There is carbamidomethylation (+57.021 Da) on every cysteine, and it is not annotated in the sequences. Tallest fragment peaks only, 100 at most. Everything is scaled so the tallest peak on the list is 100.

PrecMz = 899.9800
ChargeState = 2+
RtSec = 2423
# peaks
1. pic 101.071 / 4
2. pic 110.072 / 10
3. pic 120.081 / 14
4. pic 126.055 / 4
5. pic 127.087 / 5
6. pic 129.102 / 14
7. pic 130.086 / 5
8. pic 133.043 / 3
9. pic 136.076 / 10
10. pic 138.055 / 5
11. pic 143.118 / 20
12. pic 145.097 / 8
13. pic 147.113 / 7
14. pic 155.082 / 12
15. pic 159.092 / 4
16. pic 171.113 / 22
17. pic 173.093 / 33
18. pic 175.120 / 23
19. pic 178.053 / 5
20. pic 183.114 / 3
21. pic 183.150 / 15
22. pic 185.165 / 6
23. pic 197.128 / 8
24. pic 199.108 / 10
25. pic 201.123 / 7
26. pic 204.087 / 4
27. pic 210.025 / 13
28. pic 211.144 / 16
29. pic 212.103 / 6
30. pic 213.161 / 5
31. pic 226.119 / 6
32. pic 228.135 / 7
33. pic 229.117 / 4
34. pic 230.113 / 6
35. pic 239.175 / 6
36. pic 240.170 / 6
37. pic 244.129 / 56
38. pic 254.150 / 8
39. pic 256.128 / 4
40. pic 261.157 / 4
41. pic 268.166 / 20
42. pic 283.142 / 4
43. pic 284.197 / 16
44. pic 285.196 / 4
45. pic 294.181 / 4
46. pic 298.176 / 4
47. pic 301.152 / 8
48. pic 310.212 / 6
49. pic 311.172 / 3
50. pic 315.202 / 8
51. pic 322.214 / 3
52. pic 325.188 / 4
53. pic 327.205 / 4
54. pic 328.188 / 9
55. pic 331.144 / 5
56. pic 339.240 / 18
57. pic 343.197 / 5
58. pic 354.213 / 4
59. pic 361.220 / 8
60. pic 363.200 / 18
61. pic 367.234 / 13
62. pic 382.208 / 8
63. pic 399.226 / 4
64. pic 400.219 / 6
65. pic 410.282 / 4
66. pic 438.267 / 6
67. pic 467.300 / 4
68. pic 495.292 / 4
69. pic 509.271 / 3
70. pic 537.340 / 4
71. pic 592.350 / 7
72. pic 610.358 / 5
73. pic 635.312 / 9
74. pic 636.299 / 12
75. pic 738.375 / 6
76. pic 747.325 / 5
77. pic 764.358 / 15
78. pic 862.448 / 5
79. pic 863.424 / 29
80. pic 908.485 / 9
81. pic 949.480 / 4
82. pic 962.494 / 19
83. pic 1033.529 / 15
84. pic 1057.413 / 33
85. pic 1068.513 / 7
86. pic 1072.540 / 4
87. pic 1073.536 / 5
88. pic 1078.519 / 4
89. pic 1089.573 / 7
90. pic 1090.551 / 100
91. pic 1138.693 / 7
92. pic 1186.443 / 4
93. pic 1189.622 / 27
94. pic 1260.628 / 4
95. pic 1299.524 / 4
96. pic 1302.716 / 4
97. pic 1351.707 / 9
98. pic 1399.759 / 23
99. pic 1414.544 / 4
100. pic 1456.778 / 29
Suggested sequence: TAAVGPLVGAVVQGTN[+0.9840]STR
Confidence in the match: 0.85
Competing matches: none of these (0.15)
PTMs: deamidation on N16 | Calculated monoisotopic mass: 1797.9585 Da | Explained intensity: 62% | Bonds covered: 14 of 18 | Taxon: Homo sapiens | Observed mass: 1797.945 Da
Fragment assignments: Q immonium = 101.07, internal-AV-CO = 143.12, a2 = 145.10, b2-H2O = 155.08, internal-AV = 171.11, b2 = 173.09, y1 = 175.12, internal-PL-CO = 183.15, internal-LV-CO = 185.17, internal-PL = 211.14, internal-LV = 213.16, b3-H2O = 226.12, internal-VQ = 228.14, b3 = 244.13, internal-VGP = 254.15, internal-GPL = 268.17, internal-PLV = 310.21, a4 = 315.20, b4-H2O = 325.19, internal-VVQ = 327.21, b4 = 343.20, y3 = 363.20, internal-VGPL = 367.23, b5-H2O = 382.21, b5 = 400.22, internal-PLVGAV = 537.34, b7-H2O = 592.35, b7 = 610.36, y6 = 636.30, y7-NH3 = 747.33, y7 = 764.36, y8 = 863.42, y9 = 962.49, y10 = 1033.53, y11-H2O = 1072.54, y11-H2O iso1 = 1073.54, y11 = 1090.55, y12 = 1189.62, y13 = 1302.72, y14 = 1399.76, y15 = 1456.78

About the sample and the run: In terms of species, the sample is from Homo sapiens. Conditions of this sample: material: ejaculated spermatozoa. Peptides were produced with trypsin as the protease. Ion dissociation was performed by HCD.